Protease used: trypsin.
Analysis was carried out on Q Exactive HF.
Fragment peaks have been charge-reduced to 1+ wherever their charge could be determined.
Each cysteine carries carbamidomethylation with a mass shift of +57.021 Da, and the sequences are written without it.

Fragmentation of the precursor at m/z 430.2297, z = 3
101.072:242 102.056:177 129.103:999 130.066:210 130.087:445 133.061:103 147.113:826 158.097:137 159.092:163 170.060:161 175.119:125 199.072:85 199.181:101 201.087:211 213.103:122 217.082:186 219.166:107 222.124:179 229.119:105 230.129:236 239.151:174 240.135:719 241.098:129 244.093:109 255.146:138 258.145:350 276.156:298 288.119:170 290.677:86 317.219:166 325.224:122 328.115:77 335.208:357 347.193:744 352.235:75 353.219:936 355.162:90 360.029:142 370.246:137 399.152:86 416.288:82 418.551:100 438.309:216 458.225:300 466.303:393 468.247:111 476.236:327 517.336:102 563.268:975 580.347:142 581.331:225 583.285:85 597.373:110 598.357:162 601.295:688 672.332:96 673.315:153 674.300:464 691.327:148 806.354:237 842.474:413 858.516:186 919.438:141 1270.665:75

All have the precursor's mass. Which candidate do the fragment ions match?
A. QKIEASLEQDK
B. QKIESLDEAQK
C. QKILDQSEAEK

Choice C, QKILDQSEAEK. b and y ions matched to peaks: 3 for A, 3 for B and 10 for C.

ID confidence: 99%
Peak assignments:
147.113: y1 +K
276.156: y2 +E
347.193: y3 +A
476.236: y4 +E
563.268: y5 +S
691.327: y6 +Q
806.354: y7 +D
919.438: y8 +L
370.246: b3 +QKI
598.357: b5 +LD
129.103: y1-H2O
130.087: y1-NH3
258.145: y2-H2O
458.225: y4-H2O
673.315: y6-H2O
674.300: y6-NH3
239.151: b2-H2O
240.135: b2-NH3
352.235: b3-H2O
353.219: b3-NH3
466.303: b4-NH3
580.347: b5-H2O
581.331: b5-NH3
290.677: b5-H2O++
101.072: a1
199.072: internal SE-H2O
201.087: internal EA
217.082: internal SE
229.119: internal LD
244.093: internal DQ
288.119: internal SEA
102.056: imm(E)